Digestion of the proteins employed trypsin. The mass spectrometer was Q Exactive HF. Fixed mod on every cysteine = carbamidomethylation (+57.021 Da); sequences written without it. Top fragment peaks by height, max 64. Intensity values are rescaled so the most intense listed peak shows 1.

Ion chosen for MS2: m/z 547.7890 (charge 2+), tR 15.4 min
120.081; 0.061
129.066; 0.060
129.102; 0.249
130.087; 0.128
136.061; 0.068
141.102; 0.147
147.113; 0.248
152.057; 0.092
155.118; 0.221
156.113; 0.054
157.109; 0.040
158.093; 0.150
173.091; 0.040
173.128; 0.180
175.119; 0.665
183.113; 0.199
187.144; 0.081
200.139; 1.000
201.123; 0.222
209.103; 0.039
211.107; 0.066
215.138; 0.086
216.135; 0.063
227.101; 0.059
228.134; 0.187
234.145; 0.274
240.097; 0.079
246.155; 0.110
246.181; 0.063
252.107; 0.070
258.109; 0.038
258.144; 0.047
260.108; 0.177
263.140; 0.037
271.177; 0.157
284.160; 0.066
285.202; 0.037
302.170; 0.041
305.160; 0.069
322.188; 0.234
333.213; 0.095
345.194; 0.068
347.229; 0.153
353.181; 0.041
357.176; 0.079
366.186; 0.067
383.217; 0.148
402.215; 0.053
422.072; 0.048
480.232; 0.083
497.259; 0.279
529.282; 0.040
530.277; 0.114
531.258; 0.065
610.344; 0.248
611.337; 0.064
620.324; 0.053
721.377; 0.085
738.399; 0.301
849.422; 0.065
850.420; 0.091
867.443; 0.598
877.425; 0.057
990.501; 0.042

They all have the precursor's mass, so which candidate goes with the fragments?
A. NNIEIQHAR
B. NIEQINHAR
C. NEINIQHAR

It is B, NIEQINHAR. Matched b and y ions: 4 for A, 10 for B and 6 for C.

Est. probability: 99%
Peak identities: 175.119 = y1, 246.155 = y2, 383.217 = y3, 497.259 = y4, 610.344 = y5, 738.399 = y6, 867.443 = y7, 228.134 = b2, 357.176 = b3, 849.422 = b7, 157.109 = y1-18, 158.093 = y1-17, 366.186 = y3-17, 480.232 = y4-17, 721.377 = y6-17, 850.420 = y7-17, 211.107 = b2-17, 200.139 = a2, 209.103 = int HA, 240.097 = int EQ-18, 252.107 = int NH, 258.109 = int EQ